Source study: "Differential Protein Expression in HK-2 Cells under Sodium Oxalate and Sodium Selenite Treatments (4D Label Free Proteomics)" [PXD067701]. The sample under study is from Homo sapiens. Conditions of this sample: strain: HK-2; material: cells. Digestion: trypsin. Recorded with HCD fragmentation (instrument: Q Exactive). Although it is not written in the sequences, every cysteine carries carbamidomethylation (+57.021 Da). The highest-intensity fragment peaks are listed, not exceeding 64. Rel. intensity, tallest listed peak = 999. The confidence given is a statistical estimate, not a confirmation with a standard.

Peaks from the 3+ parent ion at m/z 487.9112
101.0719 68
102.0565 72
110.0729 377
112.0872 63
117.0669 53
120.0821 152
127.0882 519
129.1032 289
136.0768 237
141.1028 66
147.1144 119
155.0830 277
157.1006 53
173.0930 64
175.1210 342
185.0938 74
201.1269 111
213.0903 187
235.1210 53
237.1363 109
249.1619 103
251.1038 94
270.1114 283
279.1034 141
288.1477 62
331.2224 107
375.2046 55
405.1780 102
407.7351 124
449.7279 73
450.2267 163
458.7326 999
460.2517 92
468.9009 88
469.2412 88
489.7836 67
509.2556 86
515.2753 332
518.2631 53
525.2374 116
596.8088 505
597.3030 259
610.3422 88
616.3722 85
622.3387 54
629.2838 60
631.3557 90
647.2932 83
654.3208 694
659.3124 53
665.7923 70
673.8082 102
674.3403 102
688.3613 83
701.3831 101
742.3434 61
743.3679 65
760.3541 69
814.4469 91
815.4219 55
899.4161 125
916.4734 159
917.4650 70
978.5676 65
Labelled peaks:
102.06	imm(E)
112.09	imm(R-NH3)
127.09	a2
136.08	imm(Y)
155.08	b2
175.12	y1
185.09	int(PD-CO)
213.09	int(PD)
270.11	b3
331.22	y2
449.73	y7-H2O^2+
458.73	y7^2+
468.90	y11^3+
515.28	y8^2+
596.81	y9^2+
654.32	y10^2+
742.34	int(PTEEER)
Peptide candidates:
1. GPDYIPTEEERR	0.99
Source protein: OCIA domain-containing protein 1 (OCIAD1, Q9NX40); Residues: 22-33; Protein's organism: Homo sapiens; Precursor neutral mass: 1460.712 Da; Specificity: one end was not made by the enzyme